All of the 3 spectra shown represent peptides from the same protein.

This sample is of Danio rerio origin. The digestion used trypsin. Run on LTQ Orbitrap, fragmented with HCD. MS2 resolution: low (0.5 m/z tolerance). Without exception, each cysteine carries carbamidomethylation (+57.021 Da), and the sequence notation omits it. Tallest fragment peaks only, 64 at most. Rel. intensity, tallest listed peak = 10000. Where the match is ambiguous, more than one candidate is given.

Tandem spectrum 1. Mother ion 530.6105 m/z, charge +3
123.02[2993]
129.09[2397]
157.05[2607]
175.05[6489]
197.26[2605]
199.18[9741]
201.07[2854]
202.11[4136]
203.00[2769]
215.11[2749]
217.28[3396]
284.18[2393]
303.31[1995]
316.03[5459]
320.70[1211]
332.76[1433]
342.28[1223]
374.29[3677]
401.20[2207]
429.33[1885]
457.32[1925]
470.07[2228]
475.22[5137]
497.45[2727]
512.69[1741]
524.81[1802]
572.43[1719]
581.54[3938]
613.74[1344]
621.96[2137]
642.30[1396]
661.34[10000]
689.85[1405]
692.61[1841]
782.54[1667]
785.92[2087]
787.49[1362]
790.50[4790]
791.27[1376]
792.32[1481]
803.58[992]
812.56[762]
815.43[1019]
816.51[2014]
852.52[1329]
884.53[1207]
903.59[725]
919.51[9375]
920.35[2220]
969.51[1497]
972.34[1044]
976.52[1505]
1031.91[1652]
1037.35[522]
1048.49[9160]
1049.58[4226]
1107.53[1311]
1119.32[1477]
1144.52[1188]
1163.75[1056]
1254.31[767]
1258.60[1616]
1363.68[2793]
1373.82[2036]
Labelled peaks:
- y(1) +R, 175.05
- y(2) +K, 303.31
- y(3) +A, 374.29
- y(4) +T, 475.22
- y(5) +W, 661.34
- y(6) +E, 790.50
- y(7) +E, 919.51
- y(8) +E, 1048.49
- y(9) 2+ +L, 581.54
- y(11) +SD, 1363.68
- b(4), 429.33
- y(1)-H2O, 157.05
- y(4)-H2O, 457.32
- y(9)-NH3, 1144.52
- y(9)-H2O 2+, 572.43
- y(10)-H2O, 1258.60
- a(2), 199.18
- a(4) or b(7) 2+, 401.20
- y(7) isotope, 920.35
- y(8) isotope, 1049.58
First choice: IISDLEEEWTAKR
ID confidence: very high, 99%

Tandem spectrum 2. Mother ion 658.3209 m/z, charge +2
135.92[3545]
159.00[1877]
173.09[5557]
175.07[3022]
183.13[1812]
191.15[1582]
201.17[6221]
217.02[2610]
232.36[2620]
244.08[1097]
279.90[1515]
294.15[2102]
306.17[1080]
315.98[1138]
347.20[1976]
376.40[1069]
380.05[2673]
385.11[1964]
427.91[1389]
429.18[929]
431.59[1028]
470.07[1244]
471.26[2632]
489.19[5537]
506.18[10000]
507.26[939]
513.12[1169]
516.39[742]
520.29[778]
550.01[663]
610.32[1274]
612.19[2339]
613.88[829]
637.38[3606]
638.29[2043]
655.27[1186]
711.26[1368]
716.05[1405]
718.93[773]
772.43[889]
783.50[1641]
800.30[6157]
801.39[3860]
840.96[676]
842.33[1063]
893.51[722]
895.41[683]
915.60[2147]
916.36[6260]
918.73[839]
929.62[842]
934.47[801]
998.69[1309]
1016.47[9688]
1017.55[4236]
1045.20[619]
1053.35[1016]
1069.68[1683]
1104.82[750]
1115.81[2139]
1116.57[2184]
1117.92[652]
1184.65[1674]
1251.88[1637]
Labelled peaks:
- y(1) +R, 175.07
- y(4) +PFS, 506.18
- y(5) +M, 637.38
- y(6) +Y, 800.30
- y(7) +D, 915.60
- y(8) +T, 1016.47
- b(2) +LS, 201.17
- b(5) +VTD, 516.39
- y(2)-H2O, 244.08
- y(10)-H2O, 1184.65
- b(2)-H2O, 183.13
- a(2), 173.09
- imm(Y), 135.92
- y(4) isotope, 507.26
- y(6) isotope, 801.39
- y(8) isotope, 1017.55
First choice: LSVTDYMPFSR
ID confidence: very high, 99%

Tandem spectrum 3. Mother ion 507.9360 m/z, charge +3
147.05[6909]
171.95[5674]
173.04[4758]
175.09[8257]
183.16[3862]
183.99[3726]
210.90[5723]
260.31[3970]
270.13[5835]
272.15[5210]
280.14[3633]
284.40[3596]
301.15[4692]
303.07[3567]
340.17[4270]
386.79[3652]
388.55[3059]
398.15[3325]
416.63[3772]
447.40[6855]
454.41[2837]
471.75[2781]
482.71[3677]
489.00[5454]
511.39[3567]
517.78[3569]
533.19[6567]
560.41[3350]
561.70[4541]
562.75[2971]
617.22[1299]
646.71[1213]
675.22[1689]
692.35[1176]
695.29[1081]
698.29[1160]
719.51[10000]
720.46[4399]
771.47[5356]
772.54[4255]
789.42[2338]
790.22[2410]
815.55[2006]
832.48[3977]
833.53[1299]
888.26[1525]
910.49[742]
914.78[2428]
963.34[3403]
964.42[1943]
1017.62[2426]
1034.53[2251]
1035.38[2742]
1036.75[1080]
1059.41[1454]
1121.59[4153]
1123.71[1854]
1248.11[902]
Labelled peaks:
- y(4), 533.19
- y(6) +GE, 719.51
- y(7) +L, 832.48
- y(7) 2+, 416.63
- y(8) 2+ +M, 482.71
- y(9) +A, 1034.53
- y(9) 2+, 517.78
- y(10) +S, 1121.59
- y(10) 2+, 561.70
- b(3)-H2O, 270.13
- a(2), 147.05
- b(2) or y(1), 175.09
- y(6) isotope, 720.46
- y(7) isotope, 833.53
First choice: SSLLSAMLGETEKR
ID confidence: very high, 99%

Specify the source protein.
ABC-type glutathione-S-conjugate transporter (abcc6a, E7F118).